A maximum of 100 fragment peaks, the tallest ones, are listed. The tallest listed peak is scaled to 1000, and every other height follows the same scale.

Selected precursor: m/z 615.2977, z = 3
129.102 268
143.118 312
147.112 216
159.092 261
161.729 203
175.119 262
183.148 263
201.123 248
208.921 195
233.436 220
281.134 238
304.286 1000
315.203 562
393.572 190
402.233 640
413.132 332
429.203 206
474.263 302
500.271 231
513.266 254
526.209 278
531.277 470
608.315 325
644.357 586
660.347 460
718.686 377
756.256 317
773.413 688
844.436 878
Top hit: EADDLDDLLAELESPAK
Confidence in the match: 0.90
Formula: C78H126N18O33
Monoisotopic mass: 1842.8735 Da
Precursor error: -1.2 ppm
Cleavages seen: 6 of 16
Protein match: Eukaryotic translation initiation factor 5B (TGGT1_214270, S7UR99)
Residues: 225-241
Species: Toxoplasma gondii
Neutral mass: 1842.871 Da
Fragment annotation: y1-H2O = 129.102, y1 = 147.112, y2-NH3 = 201.123, y3 = 315.203, y4 = 402.233, b4-H2O = 413.132, y5-H2O = 513.266, b5-H2O = 526.209, y5 = 531.277, y6 = 644.357, b7-H2O = 756.256, y8 = 844.436

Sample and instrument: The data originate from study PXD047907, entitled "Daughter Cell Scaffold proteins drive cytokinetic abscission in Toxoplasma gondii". In terms of species, the sample is from Toxoplasma gondii GT1. Recorded for this sample: material: tachyzoites. The peptides come from proteins digested with trypsin. Run on Q Exactive.